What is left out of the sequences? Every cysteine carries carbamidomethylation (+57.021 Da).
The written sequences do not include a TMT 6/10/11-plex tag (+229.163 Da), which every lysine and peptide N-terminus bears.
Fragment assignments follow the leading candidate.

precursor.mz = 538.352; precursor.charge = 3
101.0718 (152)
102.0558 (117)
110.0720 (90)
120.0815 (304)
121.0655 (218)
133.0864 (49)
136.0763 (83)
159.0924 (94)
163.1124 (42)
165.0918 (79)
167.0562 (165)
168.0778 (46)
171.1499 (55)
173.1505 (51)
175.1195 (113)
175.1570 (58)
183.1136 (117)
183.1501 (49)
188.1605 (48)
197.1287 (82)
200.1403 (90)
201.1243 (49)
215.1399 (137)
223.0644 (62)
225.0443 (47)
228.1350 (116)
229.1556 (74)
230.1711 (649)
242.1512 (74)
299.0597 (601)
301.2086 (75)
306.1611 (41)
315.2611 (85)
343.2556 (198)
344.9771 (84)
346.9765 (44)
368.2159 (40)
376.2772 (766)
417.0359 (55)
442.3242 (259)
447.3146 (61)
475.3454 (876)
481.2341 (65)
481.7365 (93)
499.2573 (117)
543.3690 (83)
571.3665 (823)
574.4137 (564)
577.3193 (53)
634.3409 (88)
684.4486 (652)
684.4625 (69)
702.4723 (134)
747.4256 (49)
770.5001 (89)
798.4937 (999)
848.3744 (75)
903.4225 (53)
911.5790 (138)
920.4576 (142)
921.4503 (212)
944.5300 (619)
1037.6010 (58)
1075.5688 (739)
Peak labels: imm. Q (101.07), imm. E (102.06), int. LN-CO (200.14), int. LN (228.14), cleaved tag (230.17), int. LQ (242.15), a1 (315.26), b1 (343.26), y1 (376.28), b2 (442.32), y2 (475.35), a3 (543.37), b3 (571.37), y3 (574.41), b4 (684.45), y4-H2O (684.46), y4 (702.47), a5 (770.50), b5 (798.49), b6 (911.58)
Candidates, best first:
1. LVELNLQVVK (99%)
Mods: only the fixed ones | Intensity explained: 56% | Bond coverage: 9 of 9 | Protein: Phasin (phaP1, Q0KBV4) | Taxon: Cupriavidus necator | Observed mass: 1612.034 Da | Residues whose order the peaks leave open: none

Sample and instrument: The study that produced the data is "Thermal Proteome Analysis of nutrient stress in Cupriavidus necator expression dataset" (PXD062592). The sample analysed here came from Cupriavidus necator H16. Sample details: strain: H16; material: cells. Proteolysis was carried out with trypsin. The mass spectrometer was Q Exactive. Peaks come from MaxQuant's processed lists, in which most multiply charged fragments are given as 1+.